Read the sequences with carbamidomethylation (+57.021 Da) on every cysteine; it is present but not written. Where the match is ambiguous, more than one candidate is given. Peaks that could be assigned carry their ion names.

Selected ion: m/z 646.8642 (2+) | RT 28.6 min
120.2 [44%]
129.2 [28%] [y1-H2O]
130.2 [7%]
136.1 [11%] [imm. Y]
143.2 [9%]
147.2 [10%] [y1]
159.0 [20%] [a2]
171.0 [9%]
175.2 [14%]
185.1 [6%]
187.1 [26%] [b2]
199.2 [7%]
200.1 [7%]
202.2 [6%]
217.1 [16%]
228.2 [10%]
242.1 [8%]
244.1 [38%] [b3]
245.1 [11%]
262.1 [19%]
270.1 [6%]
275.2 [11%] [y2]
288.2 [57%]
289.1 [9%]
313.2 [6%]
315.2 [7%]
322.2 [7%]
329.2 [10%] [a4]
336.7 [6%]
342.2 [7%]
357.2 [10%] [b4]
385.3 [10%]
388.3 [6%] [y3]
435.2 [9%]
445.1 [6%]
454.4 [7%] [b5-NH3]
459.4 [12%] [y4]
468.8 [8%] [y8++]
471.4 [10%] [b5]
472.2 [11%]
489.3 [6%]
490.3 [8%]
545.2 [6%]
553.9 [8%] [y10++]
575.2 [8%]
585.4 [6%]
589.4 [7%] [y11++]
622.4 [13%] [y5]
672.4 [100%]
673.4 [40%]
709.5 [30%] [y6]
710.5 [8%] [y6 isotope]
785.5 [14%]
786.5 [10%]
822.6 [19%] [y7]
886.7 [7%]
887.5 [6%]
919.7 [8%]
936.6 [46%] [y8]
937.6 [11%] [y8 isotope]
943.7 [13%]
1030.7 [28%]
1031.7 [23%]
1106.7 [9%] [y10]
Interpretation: DAGLNISYALKK
Chance of being right: 99%
PTMs: none; Explained intensity: 37%; Cleavages seen: 11 of 11; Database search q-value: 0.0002; Protein match: Ketol-acid reductoisomerase (NADP(+)) (ilvC, P57655); Order not fixed by the main ion series: none

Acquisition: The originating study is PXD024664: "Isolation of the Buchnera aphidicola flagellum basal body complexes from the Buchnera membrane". Species sampled: Buchnera aphidicola str. APS (Acyrthosiphon pisum). Conditions of this sample: strain: APS (symbiont of Acyrthosiphon pisum); material: Buchnera cells isolated from pea aphids; host: Acyrthosiphon pisum line LSR1, 4th instar. The proteins had been digested by trypsin. The mass spectrometer used for acquisition was Orbitrap Fusion. Fragment masses are of low resolution, good to about 0.5 m/z.